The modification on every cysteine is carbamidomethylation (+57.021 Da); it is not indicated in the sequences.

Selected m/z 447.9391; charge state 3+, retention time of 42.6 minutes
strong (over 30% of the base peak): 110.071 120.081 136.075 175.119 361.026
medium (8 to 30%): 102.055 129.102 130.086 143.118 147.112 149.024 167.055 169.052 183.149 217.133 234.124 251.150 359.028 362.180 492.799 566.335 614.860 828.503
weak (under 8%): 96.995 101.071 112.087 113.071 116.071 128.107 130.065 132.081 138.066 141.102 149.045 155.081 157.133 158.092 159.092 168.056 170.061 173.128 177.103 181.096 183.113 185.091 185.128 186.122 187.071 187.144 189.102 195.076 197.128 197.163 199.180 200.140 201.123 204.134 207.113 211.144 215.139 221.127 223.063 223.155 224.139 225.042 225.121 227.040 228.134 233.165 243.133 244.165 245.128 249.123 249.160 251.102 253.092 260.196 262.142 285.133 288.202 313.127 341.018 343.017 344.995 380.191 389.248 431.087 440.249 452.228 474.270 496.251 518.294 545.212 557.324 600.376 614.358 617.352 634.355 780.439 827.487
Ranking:
1. IPFTLRPQTLR (confidence 99%)
Theoretical neutral mass: 1340.7929 Da
Share of listed intensity explained: 23%
Bonds covered: 7 of 10
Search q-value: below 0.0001
Protein match: Intron Large complex component GCFC2 (GCFC2, P16383)
Protein's organism: Homo sapiens
Precursor neutral mass: 1340.795 Da
Order not fixed by the main ion series: T4-R6, P7-Q8
Peak identities: [(101.071, "Q immonium"), (112.087, "R-NH3 immonium"), (120.081, "F immonium"), (158.092, "y1-NH3+"), (175.119, "y1+"), (183.149, "a2+"), (186.122, "y3-H2O++"), (211.144, "b2+"), (288.202, "y2+"), (389.248, "y3+"), (440.249, "PQTL internal"), (492.799, "y8++"), (557.324, "y9-H2O++"), (566.335, "y9++"), (614.358, "y5+"), (614.860, "y10++")]

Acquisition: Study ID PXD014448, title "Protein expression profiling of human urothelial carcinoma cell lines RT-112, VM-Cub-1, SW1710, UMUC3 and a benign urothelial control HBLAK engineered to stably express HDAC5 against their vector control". Sample source (organism): Homo sapiens. Conditions of this sample: strain: UM-UC-3; material: cultured cells; genotype: empty vector control; health: urothelial carcinoma; medium: DMEM GlutaMAX with 10% fetal calf serum. Digestion protease: trypsin. Setup: Q Exactive, HCD.